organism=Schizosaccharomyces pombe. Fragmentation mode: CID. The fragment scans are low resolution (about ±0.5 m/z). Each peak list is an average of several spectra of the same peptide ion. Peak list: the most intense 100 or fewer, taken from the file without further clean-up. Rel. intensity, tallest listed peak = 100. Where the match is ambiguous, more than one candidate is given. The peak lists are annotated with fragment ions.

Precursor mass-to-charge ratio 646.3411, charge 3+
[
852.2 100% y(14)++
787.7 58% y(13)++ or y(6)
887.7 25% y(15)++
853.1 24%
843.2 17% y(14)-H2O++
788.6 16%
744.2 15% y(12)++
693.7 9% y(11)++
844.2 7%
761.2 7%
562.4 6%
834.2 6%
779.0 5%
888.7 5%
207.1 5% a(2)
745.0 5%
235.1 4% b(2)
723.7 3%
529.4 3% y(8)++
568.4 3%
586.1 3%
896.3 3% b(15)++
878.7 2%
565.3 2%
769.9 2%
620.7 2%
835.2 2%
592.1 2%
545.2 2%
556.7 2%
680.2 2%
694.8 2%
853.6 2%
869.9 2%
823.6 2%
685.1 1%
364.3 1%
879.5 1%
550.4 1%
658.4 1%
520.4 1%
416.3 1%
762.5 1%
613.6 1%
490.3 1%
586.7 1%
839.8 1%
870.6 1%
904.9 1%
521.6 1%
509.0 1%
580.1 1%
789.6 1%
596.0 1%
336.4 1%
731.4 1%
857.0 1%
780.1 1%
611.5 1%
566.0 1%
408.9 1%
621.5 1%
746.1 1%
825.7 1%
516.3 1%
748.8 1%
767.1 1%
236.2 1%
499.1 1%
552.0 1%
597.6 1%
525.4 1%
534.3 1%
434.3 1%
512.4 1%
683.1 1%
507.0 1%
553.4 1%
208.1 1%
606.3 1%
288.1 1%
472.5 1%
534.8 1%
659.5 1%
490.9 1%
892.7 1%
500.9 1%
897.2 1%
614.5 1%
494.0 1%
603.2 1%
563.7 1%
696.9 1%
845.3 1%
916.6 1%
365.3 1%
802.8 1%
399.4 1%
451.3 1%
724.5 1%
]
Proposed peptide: YAESTQSINRELERIK (firm)
Molecular formula: C82H137N25O29 | Matched intensity: 60% | Bonds covered: 6 of 15